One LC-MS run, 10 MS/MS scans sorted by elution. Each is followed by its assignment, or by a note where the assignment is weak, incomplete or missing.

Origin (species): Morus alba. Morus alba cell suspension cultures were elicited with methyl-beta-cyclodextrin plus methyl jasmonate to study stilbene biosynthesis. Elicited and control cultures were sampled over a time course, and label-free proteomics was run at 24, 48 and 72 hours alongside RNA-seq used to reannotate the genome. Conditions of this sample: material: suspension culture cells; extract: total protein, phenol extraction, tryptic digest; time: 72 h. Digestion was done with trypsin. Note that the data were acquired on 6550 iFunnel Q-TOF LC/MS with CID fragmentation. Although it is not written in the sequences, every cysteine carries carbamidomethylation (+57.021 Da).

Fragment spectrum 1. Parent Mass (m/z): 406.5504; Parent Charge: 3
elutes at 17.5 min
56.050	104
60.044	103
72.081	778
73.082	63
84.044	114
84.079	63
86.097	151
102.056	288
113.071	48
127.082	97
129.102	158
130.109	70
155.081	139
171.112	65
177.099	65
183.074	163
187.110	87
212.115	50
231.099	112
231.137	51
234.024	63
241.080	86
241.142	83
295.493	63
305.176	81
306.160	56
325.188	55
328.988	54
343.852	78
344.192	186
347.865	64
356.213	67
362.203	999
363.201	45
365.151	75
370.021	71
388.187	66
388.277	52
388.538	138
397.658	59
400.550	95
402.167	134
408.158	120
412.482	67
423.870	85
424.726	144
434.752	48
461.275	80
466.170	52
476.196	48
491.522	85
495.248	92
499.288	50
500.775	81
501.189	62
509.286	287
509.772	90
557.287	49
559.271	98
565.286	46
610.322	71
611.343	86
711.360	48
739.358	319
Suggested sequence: EAGLKEEVGSAK (0.90)
Error: -0.5 ppm; Bonds covered: 5 of 11; Neutral mass: 1216.629 Da; Residues the ladder does not order: E1-A2, G3-K5, S10-K12
Fragment assignments: 305.176: y3, 362.203: y4, 461.275: y5, 231.137: y5^2, 509.286: y10^2, 499.288: b5, 129.102: y1-H2O, 344.192: y4-H2O, 500.775: y10-NH3^2, 183.074: b2-H2O, 241.142: b5-H2O^2, 610.322: b6-H2O, 306.160: b6-NH3^2, 739.358: b7-H2O, 102.056: a1, 400.550: p-H2O^3, 171.112: int(GL), 60.044: imm S, 72.081: imm V, 84.044: imm E-H2O, 86.097: imm L/I, 73.082: imm V M+1

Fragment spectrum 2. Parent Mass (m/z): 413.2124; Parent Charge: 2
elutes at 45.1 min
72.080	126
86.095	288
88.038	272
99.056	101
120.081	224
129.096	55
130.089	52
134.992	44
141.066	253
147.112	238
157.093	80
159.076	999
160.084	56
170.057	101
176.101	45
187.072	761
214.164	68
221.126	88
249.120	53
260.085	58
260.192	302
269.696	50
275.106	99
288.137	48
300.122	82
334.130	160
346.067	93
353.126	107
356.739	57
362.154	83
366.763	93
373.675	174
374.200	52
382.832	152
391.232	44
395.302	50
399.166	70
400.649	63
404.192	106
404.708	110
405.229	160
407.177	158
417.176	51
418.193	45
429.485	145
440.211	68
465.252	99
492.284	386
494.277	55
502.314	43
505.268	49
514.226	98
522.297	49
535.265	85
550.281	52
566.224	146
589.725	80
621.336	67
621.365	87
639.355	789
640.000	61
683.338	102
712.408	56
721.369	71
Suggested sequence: DAFTMIK (0.95)
Error: +0.0 ppm; Bonds covered: 5 of 6; Neutral mass: 824.410 Da; Residues the ladder does not order: D1-A2
Fragment assignments: 147.112: y1, 260.192: y2, 391.232: y3, 492.284: y4, 639.355: y5, 187.072: b2, 566.224: b5, 621.336: y5-H2O, 417.176: b4-H2O, 88.038: a1, 159.076: a2, 221.126: int(FT-CO), 249.120: int(FT), 86.095: imm L/I, 120.081: imm F

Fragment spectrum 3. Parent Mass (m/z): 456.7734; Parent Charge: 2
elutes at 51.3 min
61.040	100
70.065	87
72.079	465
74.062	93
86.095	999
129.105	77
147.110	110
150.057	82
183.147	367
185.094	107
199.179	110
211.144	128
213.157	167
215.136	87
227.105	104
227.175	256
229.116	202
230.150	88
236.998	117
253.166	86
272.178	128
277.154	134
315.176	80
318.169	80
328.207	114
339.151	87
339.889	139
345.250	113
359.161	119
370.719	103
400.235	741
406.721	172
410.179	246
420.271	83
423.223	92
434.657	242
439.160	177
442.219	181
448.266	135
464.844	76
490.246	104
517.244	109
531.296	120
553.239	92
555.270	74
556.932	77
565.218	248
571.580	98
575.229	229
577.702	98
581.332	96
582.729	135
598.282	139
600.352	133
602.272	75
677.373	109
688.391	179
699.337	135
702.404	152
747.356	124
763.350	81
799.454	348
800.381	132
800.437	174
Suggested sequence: LPDIEVVK (0.80) or something else (0.20)
Neutral mass: 911.532 Da
Fragment assignments: 345.250: y3, 702.404: y6, 799.454: y7, 400.235: y7^2, 211.144: b2, 183.147: a2, 70.065: imm P, 72.079: imm V, 86.095: imm L/I

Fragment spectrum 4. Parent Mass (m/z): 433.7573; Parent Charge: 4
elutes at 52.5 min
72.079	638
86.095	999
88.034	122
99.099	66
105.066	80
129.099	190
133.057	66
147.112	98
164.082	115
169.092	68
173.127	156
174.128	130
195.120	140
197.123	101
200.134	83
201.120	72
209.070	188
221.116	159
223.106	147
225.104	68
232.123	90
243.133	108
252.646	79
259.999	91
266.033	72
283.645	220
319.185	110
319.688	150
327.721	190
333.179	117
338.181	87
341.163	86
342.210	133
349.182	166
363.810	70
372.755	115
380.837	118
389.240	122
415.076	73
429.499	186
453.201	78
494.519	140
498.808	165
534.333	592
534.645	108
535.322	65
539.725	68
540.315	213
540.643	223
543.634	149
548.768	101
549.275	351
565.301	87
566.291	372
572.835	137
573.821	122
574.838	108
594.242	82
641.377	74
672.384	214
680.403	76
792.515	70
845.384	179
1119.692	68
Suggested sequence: LSHLDVAGRPVVVLEK (0.99)
Error: -2.4 ppm; Bonds covered: 9 of 15; Neutral mass: 1731.000 Da; Residues the ladder does not order: G8-V13, L14-E15
Fragment assignments: 147.112: y1, 389.240: y3, 195.120: y3^2, 498.808: y9^2, 534.333: y10^2, 641.377: y12^2, 540.315: y15^3, 201.120: b2, 338.181: b3, 566.291: b5, 283.645: b5^2, 333.179: b6^2, 672.384: b13^2, 173.127: a2, 429.499: p-NH3^4, 243.133: int(LE), 72.079: imm V, 86.095: imm L/I

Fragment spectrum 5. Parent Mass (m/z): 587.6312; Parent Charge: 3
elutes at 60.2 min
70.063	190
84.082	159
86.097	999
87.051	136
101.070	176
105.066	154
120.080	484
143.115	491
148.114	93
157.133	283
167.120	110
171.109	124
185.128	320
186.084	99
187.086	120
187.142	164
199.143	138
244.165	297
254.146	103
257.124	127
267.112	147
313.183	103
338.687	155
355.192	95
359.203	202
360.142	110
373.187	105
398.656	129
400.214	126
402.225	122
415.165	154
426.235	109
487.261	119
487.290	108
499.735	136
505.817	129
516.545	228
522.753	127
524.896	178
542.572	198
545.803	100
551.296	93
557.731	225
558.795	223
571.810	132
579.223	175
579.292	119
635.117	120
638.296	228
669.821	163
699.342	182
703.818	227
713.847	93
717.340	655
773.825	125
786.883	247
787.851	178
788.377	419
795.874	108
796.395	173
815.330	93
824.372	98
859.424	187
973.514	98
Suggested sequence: GIFSQAIANAAGSEEAPK (0.90)
Error: -1.3 ppm; Bonds covered: 6 of 17; Neutral mass: 1759.872 Da; Residues the ladder does not order: G1-A6, A8-N9, G12-A16, P17-K18
Fragment assignments: 244.165: y2, 717.340: y7, 788.377: y8, 859.424: y9, 522.753: y11^2, 579.292: y12^2, 973.514: b10, 426.235: y4-H2O, 713.847: y15-NH3^2, 786.883: y16-H2O^2, 143.115: a2, 257.124: int(ANA), 70.063: imm P, 86.097: imm L/I, 101.070: imm Q, 120.080: imm F

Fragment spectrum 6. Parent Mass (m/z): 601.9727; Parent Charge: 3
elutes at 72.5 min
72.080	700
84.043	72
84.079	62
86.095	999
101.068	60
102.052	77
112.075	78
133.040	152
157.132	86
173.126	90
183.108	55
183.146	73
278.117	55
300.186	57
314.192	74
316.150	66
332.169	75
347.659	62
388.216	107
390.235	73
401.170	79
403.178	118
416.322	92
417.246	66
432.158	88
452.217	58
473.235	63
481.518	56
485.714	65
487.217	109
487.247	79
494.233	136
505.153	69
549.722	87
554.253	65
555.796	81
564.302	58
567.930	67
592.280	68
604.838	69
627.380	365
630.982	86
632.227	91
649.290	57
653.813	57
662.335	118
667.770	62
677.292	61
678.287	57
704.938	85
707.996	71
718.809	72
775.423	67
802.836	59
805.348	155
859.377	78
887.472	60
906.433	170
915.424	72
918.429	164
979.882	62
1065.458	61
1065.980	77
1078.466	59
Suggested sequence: RDEFEQICVPILER (0.90)
Error: -1.2 ppm; Bonds covered: 6 of 13; Neutral mass: 1802.896 Da; Residues the ladder does not order: R1-E5, P10-I11, L12-R14
Fragment assignments: 417.246: y3, 627.380: y5, 314.192: y5^2, 677.292: b5, 805.348: b6, 403.178: b6^2, 918.429: b7, 1078.466: b8, 555.796: y9-NH3^2, 649.290: a5, 72.080: imm V, 86.095: imm L/I

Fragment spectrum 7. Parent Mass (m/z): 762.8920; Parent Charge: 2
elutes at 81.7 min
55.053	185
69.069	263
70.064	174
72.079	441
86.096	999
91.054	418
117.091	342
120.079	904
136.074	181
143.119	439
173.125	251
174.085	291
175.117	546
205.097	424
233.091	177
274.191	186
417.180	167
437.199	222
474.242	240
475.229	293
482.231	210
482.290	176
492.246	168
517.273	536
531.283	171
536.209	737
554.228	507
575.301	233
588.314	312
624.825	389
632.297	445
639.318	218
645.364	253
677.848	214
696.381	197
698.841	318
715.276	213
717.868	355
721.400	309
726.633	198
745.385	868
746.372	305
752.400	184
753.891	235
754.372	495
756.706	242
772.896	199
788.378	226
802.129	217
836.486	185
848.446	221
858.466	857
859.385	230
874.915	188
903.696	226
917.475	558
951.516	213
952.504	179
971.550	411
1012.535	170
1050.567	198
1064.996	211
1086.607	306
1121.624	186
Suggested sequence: FGSFDILLDNEVR (0.99)
Error: +4.9 ppm; Bonds covered: 8 of 12; Neutral mass: 1523.769 Da; Residues the ladder does not order: F1-G2, S3-D5, N10-E11
Fragment assignments: 175.117: y1, 274.191: y2, 517.273: y4, 632.297: y5, 745.385: y6, 858.466: y7, 971.550: y8, 205.097: b2, 554.228: b5, 536.209: b5-H2O, 753.891: p-H2O^2, 754.372: p-NH3^2, 72.079: imm V, 86.096: imm L/I, 120.079: imm F

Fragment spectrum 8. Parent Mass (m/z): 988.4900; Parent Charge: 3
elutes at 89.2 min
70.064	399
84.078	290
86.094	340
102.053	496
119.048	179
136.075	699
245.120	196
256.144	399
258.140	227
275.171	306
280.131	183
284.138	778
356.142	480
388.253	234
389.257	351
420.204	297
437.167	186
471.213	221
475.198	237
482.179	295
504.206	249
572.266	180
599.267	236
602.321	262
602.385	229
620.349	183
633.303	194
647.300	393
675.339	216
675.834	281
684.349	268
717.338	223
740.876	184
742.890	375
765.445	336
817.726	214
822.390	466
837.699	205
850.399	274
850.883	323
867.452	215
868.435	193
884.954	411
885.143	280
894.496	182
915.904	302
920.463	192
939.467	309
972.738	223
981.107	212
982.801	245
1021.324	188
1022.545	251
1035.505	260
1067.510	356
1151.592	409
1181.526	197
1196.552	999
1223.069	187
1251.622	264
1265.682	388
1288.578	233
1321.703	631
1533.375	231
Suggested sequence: IFSHPDVAAEEPWYGIEQEYTLLQK (0.99)
Error: +3.1 ppm; Bonds covered: 14 of 24; Neutral mass: 2962.448 Da; Residues the ladder does not order: I1-A8, A9-E10, T21-L22, Q24-K25
Fragment assignments: 275.171: y2, 388.253: y3, 602.385: y5, 765.445: y6, 894.496: y7, 1022.545: y8, 1151.592: y9, 1321.703: y11, 742.890: y12^2, 867.452: b8, 1067.510: b10, 1196.552: b11, 647.300: b12^2, 850.399: b15^2, 1181.526: b20^2, 1288.578: b22^2, 258.140: y2-NH3, 920.463: b9-H2O, 1223.069: b21-H2O^2, 982.801: p-NH3^3, 256.144: int(PW-CO), 284.138: int(PW), 356.142: int(EEP), 70.064: imm P, 86.094: imm L/I, 102.053: imm E, 136.075: imm Y

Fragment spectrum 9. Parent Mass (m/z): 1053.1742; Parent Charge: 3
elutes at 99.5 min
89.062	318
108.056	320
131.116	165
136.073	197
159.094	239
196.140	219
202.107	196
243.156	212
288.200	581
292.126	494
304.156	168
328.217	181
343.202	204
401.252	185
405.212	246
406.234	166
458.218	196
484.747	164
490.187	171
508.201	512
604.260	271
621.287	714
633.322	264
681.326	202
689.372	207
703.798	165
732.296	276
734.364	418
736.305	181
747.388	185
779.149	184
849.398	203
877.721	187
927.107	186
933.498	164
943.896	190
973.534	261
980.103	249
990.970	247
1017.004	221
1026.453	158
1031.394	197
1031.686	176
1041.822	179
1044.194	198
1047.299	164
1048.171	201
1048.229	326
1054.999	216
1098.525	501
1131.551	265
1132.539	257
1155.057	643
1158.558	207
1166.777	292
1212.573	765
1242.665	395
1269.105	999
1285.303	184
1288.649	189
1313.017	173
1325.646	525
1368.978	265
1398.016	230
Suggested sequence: TDYQLIDISEDGFVSLLTDNGNTKDDLR (0.90)
Error: -2.9 ppm; Bonds covered: 9 of 27; Neutral mass: 3156.501 Da; Residues the ladder does not order: T1-Q4, E10-L16, L17-N22, T23-D26, L27-R28
Fragment assignments: 288.200: y2, 747.388: y6, 681.326: y12^2, 1054.999: y19^2, 1098.525: y20^2, 1155.057: y21^2, 1212.573: y22^2, 1269.105: y23^2, 1325.646: y24^2, 508.201: b4, 621.287: b5, 734.364: b6, 849.398: b7, 490.187: b4-H2O, 604.260: b5-NH3, 405.212: int(YQL), 136.073: imm Y

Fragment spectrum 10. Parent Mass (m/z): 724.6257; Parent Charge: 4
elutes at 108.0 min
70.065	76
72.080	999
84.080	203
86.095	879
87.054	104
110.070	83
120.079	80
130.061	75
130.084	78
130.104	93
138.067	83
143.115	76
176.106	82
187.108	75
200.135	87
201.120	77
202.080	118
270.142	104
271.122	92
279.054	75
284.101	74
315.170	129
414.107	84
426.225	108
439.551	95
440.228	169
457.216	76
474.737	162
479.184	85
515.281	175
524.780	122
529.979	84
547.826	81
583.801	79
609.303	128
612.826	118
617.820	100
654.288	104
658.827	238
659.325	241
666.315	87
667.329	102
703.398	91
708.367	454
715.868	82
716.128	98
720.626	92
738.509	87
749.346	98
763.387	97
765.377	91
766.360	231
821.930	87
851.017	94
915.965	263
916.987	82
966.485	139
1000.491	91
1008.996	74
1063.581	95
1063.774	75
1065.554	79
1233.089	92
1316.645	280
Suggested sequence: WGHGATGVISVTSNLVPGLMHELMFGGK (0.90)
Error: +5.7 ppm; Bonds covered: 8 of 27; Neutral mass: 2894.474 Da; Residues the ladder does not order: W1-V8, N14-L15, P17-K28
Fragment assignments: 1316.645: y12, 658.827: y12^2, 439.551: y12^3, 708.367: y13^2, 821.930: y15^2, 915.965: y17^2, 766.360: b8, 440.228: b9^2, 966.485: b10, 1065.554: b11, 583.801: b12^2, 130.084: y1-NH3, 187.108: y2-NH3, 763.387: y7-H2O, 1000.491: y19-NH3^2, 474.737: b10-H2O^2, 202.080: int(SN), 70.065: imm P, 72.080: imm V, 84.080: imm K-NH3, 86.095: imm L/I, 87.054: imm N, 110.070: imm H, 120.079: imm F, 659.325: y12^2 M+1